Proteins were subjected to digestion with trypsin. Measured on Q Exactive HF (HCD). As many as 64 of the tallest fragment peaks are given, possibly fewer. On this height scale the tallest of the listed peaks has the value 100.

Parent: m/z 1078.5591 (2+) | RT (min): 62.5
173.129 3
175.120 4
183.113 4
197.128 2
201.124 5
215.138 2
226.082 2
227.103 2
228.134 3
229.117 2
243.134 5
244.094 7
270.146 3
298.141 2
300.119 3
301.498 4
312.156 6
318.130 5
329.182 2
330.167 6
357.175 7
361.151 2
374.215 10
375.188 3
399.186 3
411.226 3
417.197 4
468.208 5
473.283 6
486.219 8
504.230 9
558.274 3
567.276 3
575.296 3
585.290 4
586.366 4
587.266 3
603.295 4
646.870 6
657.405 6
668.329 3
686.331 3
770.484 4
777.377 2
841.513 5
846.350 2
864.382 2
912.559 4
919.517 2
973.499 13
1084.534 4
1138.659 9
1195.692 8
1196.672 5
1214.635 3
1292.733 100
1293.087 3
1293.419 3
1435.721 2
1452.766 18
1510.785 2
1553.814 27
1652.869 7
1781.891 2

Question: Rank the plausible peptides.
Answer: SSSLEVTC[+57.0215]PGPEAALALVGAAR
How sure: 0.99

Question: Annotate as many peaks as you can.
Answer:
| m/z | ion |
|---|---|
| 173.129 | SL-CO internal |
| 175.120 | y(1) |
| 183.113 | SL-H2O internal |
| 201.124 | SL internal |
| 215.138 | LE-CO internal |
| 227.103 | PE internal |
| 228.134 | VGA internal |
| 229.117 | EV internal |
| 243.134 | LE internal |
| 244.094 | b(3)-H2O |
| 298.141 | PEA internal |
| 312.156 | SLE-H2O internal |
| 330.167 | SLE internal |
| 357.175 | b(4)-H2O |
| 374.215 | y(4) |
| 375.188 | b(4) |
| 417.197 | SSLE internal |
| 473.283 | y(5) |
| 486.219 | b(5)-H2O |
| 504.230 | b(5) |
| 585.290 | b(6)-H2O |
| 586.366 | y(6) |
| 603.295 | b(6) |
| 646.870 | y(14)++ |
| 657.405 | y(7) |
| 686.331 | b(7)-H2O |
| 770.484 | y(8) |
| 841.513 | y(9) |
| 864.382 | b(8) |
| 912.559 | y(10) |
| 1138.659 | y(12) |
| 1195.692 | y(13) |
| 1292.733 | y(14) |
| 1435.721 | y(15)-NH3 |
| 1452.766 | y(15) |
| 1553.814 | y(16) |
| 1652.869 | y(17) |